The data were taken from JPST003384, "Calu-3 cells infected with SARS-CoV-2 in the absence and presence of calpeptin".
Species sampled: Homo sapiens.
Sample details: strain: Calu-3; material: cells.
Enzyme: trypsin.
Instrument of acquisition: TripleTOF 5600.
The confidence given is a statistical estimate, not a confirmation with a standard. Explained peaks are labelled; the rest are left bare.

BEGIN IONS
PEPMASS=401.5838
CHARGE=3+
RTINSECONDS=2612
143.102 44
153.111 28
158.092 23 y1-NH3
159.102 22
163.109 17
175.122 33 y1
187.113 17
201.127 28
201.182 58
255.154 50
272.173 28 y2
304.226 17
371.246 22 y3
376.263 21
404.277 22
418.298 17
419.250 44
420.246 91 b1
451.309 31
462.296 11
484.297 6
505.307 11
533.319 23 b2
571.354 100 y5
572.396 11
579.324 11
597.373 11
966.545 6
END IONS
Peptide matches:
- [iTRAQ8plex]-DIVSLVPR | 0.99
Elemental formula: C47[13C]7H95N14[15N]O15 | Theoretical neutral mass: 1201.7337 Da | Intensity explained: 40% | Backbone bonds with an ion: 6 of 7 | From protein: Fatty acid CoA ligase Acsl3 (ACSL3, O95573) | Position in protein: 223-230 | Taxon: Homo sapiens | Measured neutral mass: 1201.730 Da | Order not fixed by the main ion series: S4-L5